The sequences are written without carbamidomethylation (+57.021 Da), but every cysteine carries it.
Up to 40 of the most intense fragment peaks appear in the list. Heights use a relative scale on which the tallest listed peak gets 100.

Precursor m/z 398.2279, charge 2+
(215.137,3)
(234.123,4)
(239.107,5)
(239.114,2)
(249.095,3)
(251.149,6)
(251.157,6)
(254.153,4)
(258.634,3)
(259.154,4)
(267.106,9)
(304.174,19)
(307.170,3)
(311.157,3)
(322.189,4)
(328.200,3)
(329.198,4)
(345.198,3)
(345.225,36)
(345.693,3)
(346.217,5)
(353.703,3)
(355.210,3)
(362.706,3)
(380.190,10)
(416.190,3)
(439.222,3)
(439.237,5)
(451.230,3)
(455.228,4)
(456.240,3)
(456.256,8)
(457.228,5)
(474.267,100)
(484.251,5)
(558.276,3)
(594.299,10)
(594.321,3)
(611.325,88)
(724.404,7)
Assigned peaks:
mz,ion
239.114,internal-HE-CO
251.149,internal-LH
267.106,internal-HE
304.174,b(3)-H2O
322.189,b(3)
328.200,y(3)-NH3
345.225,y(3)
353.703,y(6)-H2O²⁺
362.706,y(6)²⁺
380.190,internal-LHE
451.230,b(4)
456.256,y(4)-H2O
474.267,y(4)
594.299,y(5)-NH3
611.325,y(5)
724.404,y(6)
Ranking:
- ALHELGR (98%)
Theoretical neutral mass: 794.4399 Da | Precursor mass error: +1.7 ppm | Backbone bonds with an ion: 4 of 6 | Source protein: DNA-binding transcriptional regulator NtrC (ntrC, A0A0H3C8A1) | Residues: 184-190 | Precursor neutral mass: 794.441 Da | Order taken from the database: L5-R7

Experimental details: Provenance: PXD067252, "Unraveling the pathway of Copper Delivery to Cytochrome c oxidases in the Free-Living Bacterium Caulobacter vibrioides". Species of origin: Caulobacter vibrioides NA1000. Sample conditions: strain: NA1000; material: whole cells. The sample was digested using trypsin. Spectrometer: timsTOF Pro.